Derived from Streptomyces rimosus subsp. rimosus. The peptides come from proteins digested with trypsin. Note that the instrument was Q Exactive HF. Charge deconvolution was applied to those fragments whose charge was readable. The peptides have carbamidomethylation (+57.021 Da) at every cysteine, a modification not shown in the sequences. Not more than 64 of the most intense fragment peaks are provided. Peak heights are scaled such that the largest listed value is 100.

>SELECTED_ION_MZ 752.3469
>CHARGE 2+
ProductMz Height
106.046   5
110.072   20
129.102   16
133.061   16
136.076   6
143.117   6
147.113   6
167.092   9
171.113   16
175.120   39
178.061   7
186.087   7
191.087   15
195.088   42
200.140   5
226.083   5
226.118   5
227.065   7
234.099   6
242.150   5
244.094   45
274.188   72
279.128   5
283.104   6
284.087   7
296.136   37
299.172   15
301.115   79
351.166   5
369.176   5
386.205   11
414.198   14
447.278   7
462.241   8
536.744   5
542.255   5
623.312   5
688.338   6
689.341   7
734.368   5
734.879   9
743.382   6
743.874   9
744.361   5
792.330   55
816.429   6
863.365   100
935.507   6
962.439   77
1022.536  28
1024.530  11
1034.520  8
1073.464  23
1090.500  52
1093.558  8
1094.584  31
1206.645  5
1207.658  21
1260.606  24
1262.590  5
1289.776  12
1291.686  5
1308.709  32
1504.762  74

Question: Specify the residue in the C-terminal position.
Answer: Arginine (R)

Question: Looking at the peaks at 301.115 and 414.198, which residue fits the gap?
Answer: The residue matching the gap of 113.083 is leucine or isoleucine (L/I), residue mass 113.084.

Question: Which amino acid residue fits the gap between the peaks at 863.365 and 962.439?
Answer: The spacing comes out at 99.074. That corresponds to valine (V), residue mass 99.068.

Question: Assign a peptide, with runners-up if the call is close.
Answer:
  DQGLQVAGCEGDVR [99%]

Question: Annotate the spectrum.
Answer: 143.12 = internal GL-CO, 171.11 = internal GL, 175.12 = y1+, 186.09 = internal QG, 226.08 = b2-H2O+, 227.07 = b2-NH3+, 242.15 = internal LQ, 244.09 = b2+, 274.19 = y2+, 283.10 = b3-H2O+, 284.09 = b3-NH3+, 299.17 = internal QGL, 301.12 = b3+, 386.21 = a4+, 414.20 = b4+, 536.74 = y10-H2O++, 542.26 = b5+, 623.31 = b6-H2O+, 792.33 = y7+, 863.37 = y8+, 962.44 = y9+, 1073.46 = y10-NH3+, 1090.50 = y10+, 1260.61 = y12+

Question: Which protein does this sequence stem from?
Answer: Ketoacyl reductase (actIII1, A0ABY3YSU2), residues 53 to 66.

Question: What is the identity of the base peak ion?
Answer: m/z 863.365 corresponds to y8+, i.e. the last 8 residues (AGCEGDVR), charge 1+.